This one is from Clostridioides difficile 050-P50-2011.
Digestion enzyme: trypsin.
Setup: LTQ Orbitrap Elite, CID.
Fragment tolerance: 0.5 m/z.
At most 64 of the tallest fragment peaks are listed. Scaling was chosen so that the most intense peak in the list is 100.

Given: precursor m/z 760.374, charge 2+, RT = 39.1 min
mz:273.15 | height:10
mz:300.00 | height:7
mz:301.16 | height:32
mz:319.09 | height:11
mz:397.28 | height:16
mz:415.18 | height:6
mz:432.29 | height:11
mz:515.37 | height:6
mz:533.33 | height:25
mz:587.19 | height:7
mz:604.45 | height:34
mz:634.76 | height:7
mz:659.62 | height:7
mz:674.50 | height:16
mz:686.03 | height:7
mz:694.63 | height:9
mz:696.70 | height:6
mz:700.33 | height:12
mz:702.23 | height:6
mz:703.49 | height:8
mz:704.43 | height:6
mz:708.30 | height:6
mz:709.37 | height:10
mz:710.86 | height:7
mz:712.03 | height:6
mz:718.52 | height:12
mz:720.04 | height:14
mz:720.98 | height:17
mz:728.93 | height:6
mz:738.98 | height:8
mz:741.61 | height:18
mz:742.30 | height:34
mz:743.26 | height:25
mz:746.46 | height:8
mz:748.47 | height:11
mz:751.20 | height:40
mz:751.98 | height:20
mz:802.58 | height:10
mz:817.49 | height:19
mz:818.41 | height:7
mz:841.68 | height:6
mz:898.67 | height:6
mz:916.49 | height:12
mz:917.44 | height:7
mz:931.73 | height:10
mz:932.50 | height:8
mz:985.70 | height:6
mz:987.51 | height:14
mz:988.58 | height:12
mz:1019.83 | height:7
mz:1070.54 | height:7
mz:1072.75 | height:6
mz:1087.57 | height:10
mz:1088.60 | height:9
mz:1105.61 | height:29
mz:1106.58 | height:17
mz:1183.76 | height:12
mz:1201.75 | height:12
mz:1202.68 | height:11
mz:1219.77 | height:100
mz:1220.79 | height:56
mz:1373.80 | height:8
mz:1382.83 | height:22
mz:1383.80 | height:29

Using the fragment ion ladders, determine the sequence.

The neutral mass calculated from the precursor m/z 760.374 and charge 2+ is 1518.733 Da.

y ions, from the C-terminus, starting at water plus a proton (19.018):
y? 319.09: +300.07 = possibly H + Y, or N + W
y? 432.29: +113.20 = L/I
y? 533.33: +101.04 = T
y? 604.45: +71.12 = A
y? 703.49: +99.04 = V
y? 802.58: +99.09 = V
y? 931.73: +129.15 = E
y? 1105.61: +173.88 = possibly A + C, or S + S
y? 1219.77: +114.16 = N
y? 1382.83: +163.06 = Y
Subtract the last y ion from the whole peptide (MH+): 136.91 = H

b series (read from the N-terminus; start 1.007, a proton):
b2 301.16: +300.15 = possibly H + Y, or N + W
b3 415.18: +114.02 = N
b? 718.52: +303.34 = possibly F + R, or M(+15.99) + R
b? 817.49: +98.97 = V
b? 916.49: +99.00 = V
b? 987.51: +71.02 = A
b? 1201.75: +214.24 = possibly D + V, or L/I + T
b? 1373.80: +172.05 = possibly A + T, or D + G
Step from the last b ion to MH+ less water: 127.93 = K/Q

That gives HYN[gap 173.88]EVVATL[gap 172.05](K/Q); these steps do not settle the rest. L stands for leucine or isoleucine, which have the same mass.

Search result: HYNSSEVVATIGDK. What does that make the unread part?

Gap 173.88 -> SS (174.064)
Gap 172.05 -> GD (172.048)
Whole peptide: calculated 1518.731 Da, measured 1518.733.

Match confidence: almost certain
Interpreted peaks:
a2: 273.15
b2: 301.16
y3: 319.09
b3-H2O: 397.28
b3: 415.18
y4: 432.29
y5-H2O: 515.37
y5: 533.33
y6: 604.45
b6-H2O: 700.33
y7: 703.49
b6: 718.52
parent-H2O 2+: 751.20
y8: 802.58
b7: 817.49
b7 13C: 818.41
b8-H2O: 898.67
b8: 916.49
b8 13C: 917.44
y9: 931.73
b9: 987.51
b10-H2O: 1070.54
y11: 1105.61
y11 13C: 1106.58
b11-H2O: 1183.76
b11: 1201.75
y12: 1219.77
y12 13C: 1220.79
b13: 1373.80
y13: 1382.83